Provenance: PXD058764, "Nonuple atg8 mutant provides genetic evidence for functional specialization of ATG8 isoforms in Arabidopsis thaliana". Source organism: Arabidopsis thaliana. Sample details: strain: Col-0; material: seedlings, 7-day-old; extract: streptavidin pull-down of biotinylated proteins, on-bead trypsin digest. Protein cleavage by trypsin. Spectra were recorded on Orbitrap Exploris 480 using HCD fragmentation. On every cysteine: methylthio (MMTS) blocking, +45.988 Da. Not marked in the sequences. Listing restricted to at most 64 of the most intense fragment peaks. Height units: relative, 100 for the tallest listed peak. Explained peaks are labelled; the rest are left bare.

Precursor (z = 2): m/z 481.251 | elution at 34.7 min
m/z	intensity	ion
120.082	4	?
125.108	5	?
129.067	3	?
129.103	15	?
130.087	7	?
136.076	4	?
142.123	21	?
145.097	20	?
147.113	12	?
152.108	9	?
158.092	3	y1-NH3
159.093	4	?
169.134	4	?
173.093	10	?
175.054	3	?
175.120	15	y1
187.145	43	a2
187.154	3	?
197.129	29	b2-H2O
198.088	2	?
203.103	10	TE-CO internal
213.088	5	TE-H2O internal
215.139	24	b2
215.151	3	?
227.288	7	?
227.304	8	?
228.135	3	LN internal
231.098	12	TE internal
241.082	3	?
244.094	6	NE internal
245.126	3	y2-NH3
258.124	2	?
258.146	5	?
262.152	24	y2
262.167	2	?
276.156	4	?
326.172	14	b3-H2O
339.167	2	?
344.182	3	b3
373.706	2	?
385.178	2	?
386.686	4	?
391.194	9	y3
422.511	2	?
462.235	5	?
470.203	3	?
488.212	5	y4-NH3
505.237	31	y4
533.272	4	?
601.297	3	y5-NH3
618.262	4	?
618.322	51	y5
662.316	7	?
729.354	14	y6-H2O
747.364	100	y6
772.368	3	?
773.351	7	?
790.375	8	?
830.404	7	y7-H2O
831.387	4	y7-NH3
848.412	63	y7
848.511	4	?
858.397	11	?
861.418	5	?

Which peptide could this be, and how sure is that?
LTELNESR (confidence 0.99)

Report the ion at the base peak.
The peak at m/z 747.364 is y6: the last 6 residues (ELNESR), charge 1+.

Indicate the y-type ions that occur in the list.
y1, y2, y3, y4, y5, y6 and y7.